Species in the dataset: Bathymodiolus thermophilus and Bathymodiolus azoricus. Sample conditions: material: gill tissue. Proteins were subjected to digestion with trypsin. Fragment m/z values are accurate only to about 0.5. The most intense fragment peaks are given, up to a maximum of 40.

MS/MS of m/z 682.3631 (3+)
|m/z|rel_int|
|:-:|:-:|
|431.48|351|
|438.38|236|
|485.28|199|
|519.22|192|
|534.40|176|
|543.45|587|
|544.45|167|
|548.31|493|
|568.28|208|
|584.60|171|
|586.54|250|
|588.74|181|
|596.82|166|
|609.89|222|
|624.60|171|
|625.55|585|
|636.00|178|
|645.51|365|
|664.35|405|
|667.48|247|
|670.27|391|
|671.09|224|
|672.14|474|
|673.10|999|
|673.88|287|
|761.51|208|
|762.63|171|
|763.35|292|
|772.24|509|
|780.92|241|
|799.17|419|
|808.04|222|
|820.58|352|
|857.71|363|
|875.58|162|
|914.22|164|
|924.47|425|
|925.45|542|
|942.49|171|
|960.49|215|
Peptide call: AEAGGVTVSSTPLTETIVNAK
Posterior probability: 0.90
Modified residues: none; Precursor neutral mass: 2044.067 Da; Order not shown by the fragments: A1-V6, T7-T11, P12-L13, T14-E15, T16-I17, N19-K21
Annotation:
y4 431.48
y8^2 438.38
b6 485.28
y10^2 543.45
b7-H2O 568.28
y6 645.51
b8-H2O 667.48
y15^2 780.92
b17-H2O^2 799.17
b17^2 808.04
b18^2 857.71
y8 875.58
b11 960.49